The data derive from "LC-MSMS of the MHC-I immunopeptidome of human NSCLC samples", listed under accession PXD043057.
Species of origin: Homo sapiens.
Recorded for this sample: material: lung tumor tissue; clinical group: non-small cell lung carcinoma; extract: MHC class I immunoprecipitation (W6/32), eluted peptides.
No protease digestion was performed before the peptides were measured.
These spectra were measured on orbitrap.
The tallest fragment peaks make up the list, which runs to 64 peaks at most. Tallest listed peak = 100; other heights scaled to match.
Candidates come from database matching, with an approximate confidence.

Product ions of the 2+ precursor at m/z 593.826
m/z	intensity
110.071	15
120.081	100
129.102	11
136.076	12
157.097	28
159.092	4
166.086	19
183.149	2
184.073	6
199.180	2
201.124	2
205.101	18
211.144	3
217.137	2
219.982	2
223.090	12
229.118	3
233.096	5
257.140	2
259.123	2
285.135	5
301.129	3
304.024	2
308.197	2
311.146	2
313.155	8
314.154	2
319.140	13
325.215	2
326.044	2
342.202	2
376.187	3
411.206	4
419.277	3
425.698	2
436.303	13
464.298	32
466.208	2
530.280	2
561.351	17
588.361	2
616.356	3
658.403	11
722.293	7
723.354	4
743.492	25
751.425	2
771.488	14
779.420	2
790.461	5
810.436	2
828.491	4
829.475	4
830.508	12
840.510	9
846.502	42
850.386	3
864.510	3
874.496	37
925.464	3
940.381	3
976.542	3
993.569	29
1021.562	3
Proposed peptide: RPPLPPLCFF [99%]
Formula: C59H87N13O11S
Calculated monoisotopic mass: 1185.6369 Da
Explained intensity: 61%
Protein's organism: Homo sapiens
Precursor neutral mass: 1185.637 Da
Stretches of unproven order: R1-L4
Matched peaks:
110.071	15	unknown
120.081	100	imm(F)
129.102	11	unknown
136.076	12	unknown
157.097	28	unknown
159.092	4	unknown
166.086	19	y1
183.149	2	PL-CO internal
184.073	6	unknown
199.180	2	unknown
201.124	2	unknown
205.101	18	unknown
211.144	3	PL internal
217.137	2	unknown
219.982	2	unknown
223.090	12	unknown
229.118	3	unknown
233.096	5	unknown
257.140	2	unknown
259.123	2	unknown
285.135	5	unknown
301.129	3	unknown
304.024	2	unknown
308.197	2	PPL internal
311.146	2	unknown
313.155	8	y2
314.154	2	PLC internal
319.140	13	unknown
325.215	2	unknown
326.044	2	unknown
342.202	2	unknown
376.187	3	unknown
411.206	4	PPLC internal
419.277	3	unknown
425.698	2	unknown
436.303	13	a4
464.298	32	b4
466.208	2	unknown
530.280	2	unknown
561.351	17	b5
588.361	2	unknown
616.356	3	unknown
658.403	11	b6
722.293	7	unknown
723.354	4	y6
743.492	25	a7
751.425	2	unknown
771.488	14	b7
779.420	2	unknown
790.461	5	unknown
810.436	2	unknown
828.491	4	unknown
829.475	4	unknown
830.508	12	unknown
840.510	9	unknown
846.502	42	a8
850.386	3	unknown
864.510	3	unknown
874.496	37	b8
925.464	3	unknown
940.381	3	unknown
976.542	3	unknown
993.569	29	a9
1021.562	3	b9